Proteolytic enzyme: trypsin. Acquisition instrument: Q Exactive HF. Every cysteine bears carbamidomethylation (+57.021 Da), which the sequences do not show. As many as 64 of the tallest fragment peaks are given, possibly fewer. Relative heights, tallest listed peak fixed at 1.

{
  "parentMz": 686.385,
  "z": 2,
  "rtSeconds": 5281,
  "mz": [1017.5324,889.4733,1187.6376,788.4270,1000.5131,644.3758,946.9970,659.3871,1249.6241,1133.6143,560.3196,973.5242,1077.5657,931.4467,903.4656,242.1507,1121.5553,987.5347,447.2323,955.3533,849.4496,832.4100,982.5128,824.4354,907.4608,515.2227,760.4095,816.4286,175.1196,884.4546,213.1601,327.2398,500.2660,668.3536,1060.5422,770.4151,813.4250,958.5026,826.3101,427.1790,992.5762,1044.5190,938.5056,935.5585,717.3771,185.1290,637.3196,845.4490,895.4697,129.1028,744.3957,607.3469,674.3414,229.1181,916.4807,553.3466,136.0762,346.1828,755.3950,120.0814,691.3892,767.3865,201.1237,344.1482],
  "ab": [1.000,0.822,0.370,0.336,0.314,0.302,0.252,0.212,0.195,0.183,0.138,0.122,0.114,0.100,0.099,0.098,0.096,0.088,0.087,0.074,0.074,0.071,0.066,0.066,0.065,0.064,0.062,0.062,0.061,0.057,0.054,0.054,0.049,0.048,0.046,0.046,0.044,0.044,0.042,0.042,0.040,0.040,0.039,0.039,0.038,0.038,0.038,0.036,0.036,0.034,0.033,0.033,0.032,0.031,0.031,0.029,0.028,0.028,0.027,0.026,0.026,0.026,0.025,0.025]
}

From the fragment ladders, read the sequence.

The precursor is at m/z 686.385, its charge is 2+, and its neutral mass is 1370.755 Da.

Series: y; read from: C-terminus; start: water plus a proton (19.018):
y1 175.1196: +156.1018 = R
y3 346.1828: +171.0632 = a gap consistent with G + N
y4 447.2323: +101.0495 = T
y5 560.3196: +113.0873 = L/I
y6 659.3871: +99.0675 = V
y7 788.4270: +129.0399 = E
y8 889.4733: +101.0463 = T
y9 1017.5324: +128.0591 = Q
y11 1187.6376: +170.1052 = a gap consistent with A + V, or G + L/I
End of the y ladder to MH+: 184.13 = a gap consistent with A + L/I

b series read N-terminus first; origin at a proton (1.007):
b2 185.1290: +184.1217 = a gap consistent with A + L/I
b3 242.1507: +57.0217 = G

b 242.1507 plus y 1017.5324 differs from the neutral mass plus two protons by 113.09 = L/I

Result: [184.1217]GLQTEVLT[171.0632]R, incomplete where a mass is shown. I and L are not distinguished.

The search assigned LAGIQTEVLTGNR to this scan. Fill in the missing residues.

LA weighs 184.121, for the gap of 184.1217.
GN weighs 171.064, for the gap of 171.0632.
Total: 1370.752 Da calculated, 1370.755 Da from the precursor.

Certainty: 99%
Assignments: y1 at 175.1196, y3 at 346.1828, y4 at 447.2323, y5 at 560.3196, y6 at 659.3871, y7 at 788.4270, y8 at 889.4733, y9 at 1017.5324, y11 at 1187.6376, b2 at 185.1290, b3 at 242.1507, y7-H2O at 770.4151, y9-NH3 at 1000.5131, y9-H2O++ at 500.2660, int. EV-CO at 201.1237, int. VL at 213.1601, int. EV at 229.1181